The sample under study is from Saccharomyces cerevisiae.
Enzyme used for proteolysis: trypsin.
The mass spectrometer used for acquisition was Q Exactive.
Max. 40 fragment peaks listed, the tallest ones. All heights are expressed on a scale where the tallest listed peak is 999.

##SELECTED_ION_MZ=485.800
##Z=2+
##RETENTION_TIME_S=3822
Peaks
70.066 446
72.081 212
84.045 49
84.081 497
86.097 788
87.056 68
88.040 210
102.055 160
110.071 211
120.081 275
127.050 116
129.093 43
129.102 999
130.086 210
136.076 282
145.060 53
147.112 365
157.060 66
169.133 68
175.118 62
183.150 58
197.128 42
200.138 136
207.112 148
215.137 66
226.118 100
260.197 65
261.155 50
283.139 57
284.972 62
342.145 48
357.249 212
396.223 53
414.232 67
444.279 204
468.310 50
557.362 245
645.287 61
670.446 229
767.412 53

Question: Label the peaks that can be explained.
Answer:
147.112 → y_1
260.197 → y_2
357.249 → y_3
444.279 → y_4
557.362 → y_5
670.446 → y_6
414.232 → b_4
129.102 → y_1-H2O
130.086 → y_1-NH3
283.139 → b_3-H2O
396.223 → b_4-H2O
145.060 → a_2
70.066 → P immonium
84.081 → K-NH3 immonium
86.097 → L/I immonium
88.040 → D immonium

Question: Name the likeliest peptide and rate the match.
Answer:
1. GDKLISPLK | 0.99